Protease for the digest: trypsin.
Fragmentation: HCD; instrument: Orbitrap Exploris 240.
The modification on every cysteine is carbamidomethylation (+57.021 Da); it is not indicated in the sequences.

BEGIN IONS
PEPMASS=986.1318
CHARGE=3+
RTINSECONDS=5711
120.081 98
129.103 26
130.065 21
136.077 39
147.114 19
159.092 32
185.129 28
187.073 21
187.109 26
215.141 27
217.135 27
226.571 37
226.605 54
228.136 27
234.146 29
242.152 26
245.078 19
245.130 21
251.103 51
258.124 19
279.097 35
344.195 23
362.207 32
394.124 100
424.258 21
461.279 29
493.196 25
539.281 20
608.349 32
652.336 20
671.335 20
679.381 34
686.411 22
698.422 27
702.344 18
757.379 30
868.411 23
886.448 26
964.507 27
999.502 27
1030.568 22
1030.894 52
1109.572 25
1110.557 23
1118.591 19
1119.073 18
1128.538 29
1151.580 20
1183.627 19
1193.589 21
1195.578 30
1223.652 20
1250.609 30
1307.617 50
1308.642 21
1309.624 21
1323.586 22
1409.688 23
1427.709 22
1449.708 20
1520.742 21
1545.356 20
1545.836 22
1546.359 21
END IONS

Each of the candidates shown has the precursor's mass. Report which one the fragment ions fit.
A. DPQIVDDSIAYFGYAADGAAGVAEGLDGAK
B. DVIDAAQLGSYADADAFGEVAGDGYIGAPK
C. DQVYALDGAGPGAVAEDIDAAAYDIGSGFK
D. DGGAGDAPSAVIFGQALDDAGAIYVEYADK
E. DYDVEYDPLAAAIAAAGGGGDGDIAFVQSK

E.

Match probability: 99%
Annotated peaks: 120.08 [F immonium]; 129.10 [y1-18]; 136.08 [Y immonium]; 147.11 [y1]; 185.13 [int LA]; 228.14 [int VQ]; 234.15 [y2]; 251.10 [a2]; 279.10 [b2]; 344.20 [y3-18]; 362.21 [y3]; 394.12 [b3]; 424.26 [int PLAAA]; 461.28 [y4]; 493.20 [b4]; 608.35 [y5]; 679.38 [y6]; 964.51 [y9]; 1193.59 [y12]; 1250.61 [y13]; 1307.62 [y14]; 1323.59 [b12]; 1449.71 [y16]; 1520.74 [y17]